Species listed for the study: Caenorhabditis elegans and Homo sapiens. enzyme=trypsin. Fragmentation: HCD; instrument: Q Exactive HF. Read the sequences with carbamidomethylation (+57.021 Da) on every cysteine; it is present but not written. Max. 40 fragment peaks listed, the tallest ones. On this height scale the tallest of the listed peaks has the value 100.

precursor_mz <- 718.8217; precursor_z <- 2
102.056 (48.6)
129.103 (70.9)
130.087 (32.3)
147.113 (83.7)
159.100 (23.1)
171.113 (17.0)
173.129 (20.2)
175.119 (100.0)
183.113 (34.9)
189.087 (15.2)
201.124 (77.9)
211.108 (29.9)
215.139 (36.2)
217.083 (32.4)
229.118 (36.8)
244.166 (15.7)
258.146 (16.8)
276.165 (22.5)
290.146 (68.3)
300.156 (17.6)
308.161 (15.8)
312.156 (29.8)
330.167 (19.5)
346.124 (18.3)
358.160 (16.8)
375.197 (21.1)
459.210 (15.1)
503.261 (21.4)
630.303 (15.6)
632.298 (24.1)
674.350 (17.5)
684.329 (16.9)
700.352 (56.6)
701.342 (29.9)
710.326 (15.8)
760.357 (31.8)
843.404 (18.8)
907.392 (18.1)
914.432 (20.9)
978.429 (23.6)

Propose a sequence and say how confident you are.
ISEEAM(ox)QEQAER
Match probability: 0.99

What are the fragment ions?
- 102.056: immonium E
- 173.129: a2+
- 175.119: y1+
- 183.113: b2-H2O+
- 201.124: b2+
- 312.156: b3-H2O+
- 330.167: b3+
- 346.124: internal SEE
- 375.197: y3+
- 459.210: b4+
- 503.261: y4+
- 632.298: y5+
- 760.357: y6+
- 907.392: y7+
- 914.432: y8-CH4SO+
- 978.429: y8+

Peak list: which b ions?
b2, b3 and b4.

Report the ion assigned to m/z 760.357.
m/z 760.357 represents y6+, namely the last 6 residues (QEQAER), charge 1+.